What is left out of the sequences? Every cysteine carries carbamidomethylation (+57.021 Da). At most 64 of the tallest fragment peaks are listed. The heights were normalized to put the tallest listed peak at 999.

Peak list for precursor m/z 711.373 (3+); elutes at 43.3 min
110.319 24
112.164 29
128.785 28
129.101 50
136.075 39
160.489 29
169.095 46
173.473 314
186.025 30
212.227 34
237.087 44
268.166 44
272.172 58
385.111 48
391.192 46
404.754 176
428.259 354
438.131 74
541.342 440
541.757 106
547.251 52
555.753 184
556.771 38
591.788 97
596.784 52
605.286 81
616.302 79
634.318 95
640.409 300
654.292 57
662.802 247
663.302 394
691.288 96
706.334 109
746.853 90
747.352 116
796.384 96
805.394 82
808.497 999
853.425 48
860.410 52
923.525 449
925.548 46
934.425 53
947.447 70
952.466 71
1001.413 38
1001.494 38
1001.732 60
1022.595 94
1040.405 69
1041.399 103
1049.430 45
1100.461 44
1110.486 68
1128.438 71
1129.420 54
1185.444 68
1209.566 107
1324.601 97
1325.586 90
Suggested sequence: KFDKDPESYVDPAVLGVPR
Chance of being right: 0.99
PTMs: none; Calculated monoisotopic mass: 2131.0950 Da; Explained intensity: 71%; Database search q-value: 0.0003; Source protein: Dihydroorotate dehydrogenase (quinone), mitochondrial (ura3, B6JXQ5); Neutral mass: 2131.097 Da; Stretches of unproven order: K1-D3, K4-D5, P6-E7, P12-A13, G16-V17, P18-R19
Interpreted peaks: 136.075 -> imm. Y | 169.095 -> int PA | 268.166 -> int PAV | 272.172 -> y(2) | 391.192 -> b(3) | 404.754 -> y(8)++ | 428.259 -> y(4) | 541.342 -> y(5) | 547.251 -> b(9)-NH3++ | 555.753 -> b(9)++ | 596.784 -> b(10)-NH3++ | 605.286 -> b(10)++ | 616.302 -> b(5)-H2O | 634.318 -> b(5) | 640.409 -> y(6) | 654.292 -> b(11)-NH3++ | 662.802 -> b(11)++ | 663.302 -> b(11)++ isotope | 691.288 -> int PESYVD | 746.853 -> b(13)++ | 747.352 -> b(13)++ isotope | 796.384 -> b(14)++ | 808.497 -> y(8) | 860.410 -> b(7) | 923.525 -> y(9) | 947.447 -> b(8) | 1022.595 -> y(10) | 1110.486 -> b(9) | 1209.566 -> b(10) | 1324.601 -> b(11)

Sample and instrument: The sample analysed here came from Schizosaccharomyces japonicus. The sample: material: vegetative cells; genotype: Pab2-TurboID fusion; treatment: bait: Pab2-TurboID proximity labeling; extract: streptavidin enrichment of biotinylated proteins. Protein digestion was performed with trypsin. The instrument was Orbitrap Fusion, and the fragmentation method was HCD.